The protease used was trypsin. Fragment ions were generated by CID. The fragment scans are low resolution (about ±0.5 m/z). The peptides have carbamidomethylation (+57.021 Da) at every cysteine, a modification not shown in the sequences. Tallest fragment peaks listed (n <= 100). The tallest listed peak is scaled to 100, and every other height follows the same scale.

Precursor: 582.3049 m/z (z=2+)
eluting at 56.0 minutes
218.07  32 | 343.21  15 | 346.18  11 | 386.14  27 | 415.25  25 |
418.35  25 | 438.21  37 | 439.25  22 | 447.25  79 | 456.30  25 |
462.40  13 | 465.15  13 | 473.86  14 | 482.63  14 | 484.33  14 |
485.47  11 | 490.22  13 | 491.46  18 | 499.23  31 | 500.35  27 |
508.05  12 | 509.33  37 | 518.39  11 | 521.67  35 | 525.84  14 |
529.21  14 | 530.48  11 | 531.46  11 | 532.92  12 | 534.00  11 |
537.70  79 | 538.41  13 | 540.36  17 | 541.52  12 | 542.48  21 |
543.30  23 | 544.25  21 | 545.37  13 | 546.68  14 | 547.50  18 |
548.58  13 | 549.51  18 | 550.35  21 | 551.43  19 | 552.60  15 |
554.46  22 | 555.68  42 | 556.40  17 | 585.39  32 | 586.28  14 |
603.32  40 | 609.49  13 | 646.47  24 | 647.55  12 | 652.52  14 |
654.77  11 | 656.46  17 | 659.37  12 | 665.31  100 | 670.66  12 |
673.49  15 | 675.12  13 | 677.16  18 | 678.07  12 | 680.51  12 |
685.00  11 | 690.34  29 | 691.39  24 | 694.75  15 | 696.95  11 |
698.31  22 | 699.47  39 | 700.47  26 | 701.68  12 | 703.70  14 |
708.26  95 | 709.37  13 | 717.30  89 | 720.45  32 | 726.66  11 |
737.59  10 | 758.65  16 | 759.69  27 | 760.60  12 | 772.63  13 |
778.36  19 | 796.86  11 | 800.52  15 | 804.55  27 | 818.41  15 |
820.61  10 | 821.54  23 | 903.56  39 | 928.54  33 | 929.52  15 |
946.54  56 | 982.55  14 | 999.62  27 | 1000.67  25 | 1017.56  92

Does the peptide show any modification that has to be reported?
Modifications to report: none.

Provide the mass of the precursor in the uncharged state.
1162.595 Da, i.e. (m/z − 1.00728) × 2.

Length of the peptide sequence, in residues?
It contains 10 residues.

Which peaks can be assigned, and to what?
218.07 [y2], 346.18 [y3], 447.25 [y4], 708.26 [y6], 821.54 [y7], 343.21 [b3], 456.30 [b4], 603.32 [b5], 717.30 [b6], 818.41 [b7], 946.54 [b8], 1017.56 [b9], 438.21 [b4-H2O], 585.39 [b5-H2O], 928.54 [b8-H2O], 709.37 [y6 isotope], 929.52 [b8-H2O isotope]

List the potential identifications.
QLTIFNTQAQ (confidence 99%)

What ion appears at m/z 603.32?
The identity of the m/z 603.32 peak is b5: the first 5 residues (QLTIF), charge 1+.

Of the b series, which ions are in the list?
b3, b4, b5, b6, b7, b8 and b9.